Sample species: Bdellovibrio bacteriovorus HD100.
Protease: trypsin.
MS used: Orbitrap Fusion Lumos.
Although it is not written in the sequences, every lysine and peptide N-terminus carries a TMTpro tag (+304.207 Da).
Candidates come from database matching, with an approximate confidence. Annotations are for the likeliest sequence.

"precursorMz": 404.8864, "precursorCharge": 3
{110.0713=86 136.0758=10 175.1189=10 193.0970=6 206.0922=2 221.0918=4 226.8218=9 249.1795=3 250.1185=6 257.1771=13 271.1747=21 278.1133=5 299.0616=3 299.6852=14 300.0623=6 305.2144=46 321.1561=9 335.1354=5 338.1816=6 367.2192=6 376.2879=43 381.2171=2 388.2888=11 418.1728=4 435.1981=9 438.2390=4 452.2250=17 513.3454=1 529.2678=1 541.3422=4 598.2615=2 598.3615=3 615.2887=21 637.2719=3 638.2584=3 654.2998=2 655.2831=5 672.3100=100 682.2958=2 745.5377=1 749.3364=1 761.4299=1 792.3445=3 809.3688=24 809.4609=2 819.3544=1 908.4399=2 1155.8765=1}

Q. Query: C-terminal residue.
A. Arginine (R).

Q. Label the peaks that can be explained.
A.
* 175.1189 = y1 +R
* 338.1816 = y2 +Y
* 452.2250 = y3 +N
* 615.2887 = y4 +Y
* 672.3100 = y5 +G
* 809.3688 = y6 +H
* 541.3422 = b2 +VH
* 271.1747 = b2(2+)
* 598.3615 = b3 +G
* 299.6852 = b3(2+)
* 761.4299 = b4 +Y
* 381.2171 = b4(2+)
* 438.2390 = b5(2+) +N
* 321.1561 = y2-NH3
* 435.1981 = y3-NH3
* 598.2615 = y4-NH3
* 655.2831 = y5-NH3
* 792.3445 = y6-NH3
* 376.2879 = a1
* 513.3454 = a2
* 193.0970 = int GY-CO
* 221.0918 = int GY
* 250.1185 = int YN-CO
* 278.1133 = int YN
* 335.1354 = int GYN
* 110.0713 = Imm-H
* 136.0758 = Imm-Y
* 305.2144 = intact tag

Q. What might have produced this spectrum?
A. VHGYNYR - secure

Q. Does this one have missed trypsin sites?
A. No.

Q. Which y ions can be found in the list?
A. y1, y2, y3, y4, y5 and y6.